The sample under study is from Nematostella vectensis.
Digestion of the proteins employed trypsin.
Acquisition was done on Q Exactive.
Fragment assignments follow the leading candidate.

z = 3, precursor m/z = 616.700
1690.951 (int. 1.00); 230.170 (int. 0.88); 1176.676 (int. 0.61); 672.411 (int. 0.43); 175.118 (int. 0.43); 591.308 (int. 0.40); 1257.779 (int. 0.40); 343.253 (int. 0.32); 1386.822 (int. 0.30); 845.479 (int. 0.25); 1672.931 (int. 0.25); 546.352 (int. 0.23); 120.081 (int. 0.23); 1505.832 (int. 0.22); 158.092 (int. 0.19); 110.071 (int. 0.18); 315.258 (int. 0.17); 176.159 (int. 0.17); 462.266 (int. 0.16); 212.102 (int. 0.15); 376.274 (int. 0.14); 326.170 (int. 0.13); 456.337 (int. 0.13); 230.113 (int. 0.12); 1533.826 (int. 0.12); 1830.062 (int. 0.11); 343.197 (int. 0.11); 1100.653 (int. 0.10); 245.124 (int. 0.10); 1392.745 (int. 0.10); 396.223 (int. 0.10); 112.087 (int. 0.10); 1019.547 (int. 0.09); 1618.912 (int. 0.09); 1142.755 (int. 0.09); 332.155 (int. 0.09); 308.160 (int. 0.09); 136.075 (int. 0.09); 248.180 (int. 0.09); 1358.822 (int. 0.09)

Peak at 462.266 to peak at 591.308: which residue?
The spacing of 129.042 matches glutamate (E), whose residue mass is 129.043.

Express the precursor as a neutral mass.
In daltons, 1847.078, from (m/z − 1.00728) × 3.

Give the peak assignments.
- y1, 175.118
- y4, 462.266
- y5, 591.308
- y8, 1176.676
- y10, 1392.745
- y11, 1505.832
- b1, 343.253
- b2, 456.337
- b4, 672.411
- b6, 1142.755
- b7, 1257.779
- b8, 1386.822
- y1-NH3, 158.092
- y2-NH3, 245.124
- y3-NH3, 332.155
- a1, 315.258
- a8, 1358.822
- Imm-R-NH3, 112.087
- cleaved tag, 230.170

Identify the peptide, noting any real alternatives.
(tmt)-LLTDLK(tmt)DELSSR
Estimated confidence: 99%